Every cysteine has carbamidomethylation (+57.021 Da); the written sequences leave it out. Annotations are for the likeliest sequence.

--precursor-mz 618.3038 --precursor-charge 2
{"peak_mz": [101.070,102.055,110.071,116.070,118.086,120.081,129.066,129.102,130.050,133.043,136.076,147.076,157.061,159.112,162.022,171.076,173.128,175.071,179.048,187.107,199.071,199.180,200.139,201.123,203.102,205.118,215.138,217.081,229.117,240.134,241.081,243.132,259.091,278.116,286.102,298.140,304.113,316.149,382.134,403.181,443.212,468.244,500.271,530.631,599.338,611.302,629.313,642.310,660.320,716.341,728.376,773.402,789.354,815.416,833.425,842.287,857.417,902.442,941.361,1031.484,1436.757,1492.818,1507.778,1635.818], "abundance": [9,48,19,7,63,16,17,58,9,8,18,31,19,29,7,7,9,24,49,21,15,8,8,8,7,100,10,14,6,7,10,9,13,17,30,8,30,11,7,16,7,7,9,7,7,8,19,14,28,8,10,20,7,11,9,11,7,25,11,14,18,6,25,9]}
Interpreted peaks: y(1) +V at 118.086, y(2) +S at 205.118, y(7) at 833.425, b(2) +SS at 175.071, b(3) +E at 304.113, b(4) +V at 403.181, b(6) +KE at 660.320, b(7) +I at 773.402, b(8) +E at 902.442, b(9) +E at 1031.484, y(2)-H2O at 187.107, y(3)-H2O at 316.149, y(7)-H2O at 815.416, b(2)-H2O at 157.061, b(3)-H2O at 286.102, b(6)-H2O at 642.310, b(8)-NH3++ at 443.212, a(2) at 147.076, int SE-H2O at 199.071, int EV-CO at 201.123, int EI-CO at 215.138, int SE at 217.081, int EV at 229.117, int EE-H2O at 241.081, int EI at 243.132, int EE at 259.091, int KEIE at 500.271, imm. E at 102.055
Assignment: SSEVKEIEESV
Match confidence: 99%
Mods: none
Monoisotopic mass: 1234.5929 Da
Mass error: +0.1 ppm
Explained intensity: 56%
Protein: Keratin, type I cytoskeletal 20 (Krt20, Q9D312)
Organism: Mus musculus
Neutral mass: 1234.593 Da
Residues the ladder does not order: K5-E6

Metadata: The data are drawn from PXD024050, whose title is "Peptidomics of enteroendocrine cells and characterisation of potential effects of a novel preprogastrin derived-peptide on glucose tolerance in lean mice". Source organism: Mus musculus. The peptides were measured without protease digestion. The instrument used was Q Exactive.